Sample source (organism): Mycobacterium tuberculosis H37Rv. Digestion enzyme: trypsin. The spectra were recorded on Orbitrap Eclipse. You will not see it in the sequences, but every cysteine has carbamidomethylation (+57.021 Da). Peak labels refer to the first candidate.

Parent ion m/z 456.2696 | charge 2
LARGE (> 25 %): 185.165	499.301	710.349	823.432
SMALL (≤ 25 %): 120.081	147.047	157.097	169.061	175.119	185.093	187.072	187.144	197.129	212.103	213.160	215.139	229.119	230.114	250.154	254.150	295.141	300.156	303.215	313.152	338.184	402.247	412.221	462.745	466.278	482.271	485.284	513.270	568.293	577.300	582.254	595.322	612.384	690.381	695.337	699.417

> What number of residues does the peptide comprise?
Length: 9 residues.

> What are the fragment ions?
y1 (175.119); y4 (402.247); y5 (499.301); y5++ (250.154); y6 (612.384); b2 (187.072); b3 (300.156); y5-NH3 (482.271); b2-H2O (169.061); int. PGG (212.103)

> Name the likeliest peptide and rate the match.
EGLLPGGLR
ID confidence: 0.99
Close rivals: none in contention
Probable second peptide in the scan: LVGATTLDEYRK, charge 3, m/z 455.92; its peaks: b2 (213.160); y2 (303.215); y3 (466.278); y4 (595.322); y5 (710.349); y6 (823.432)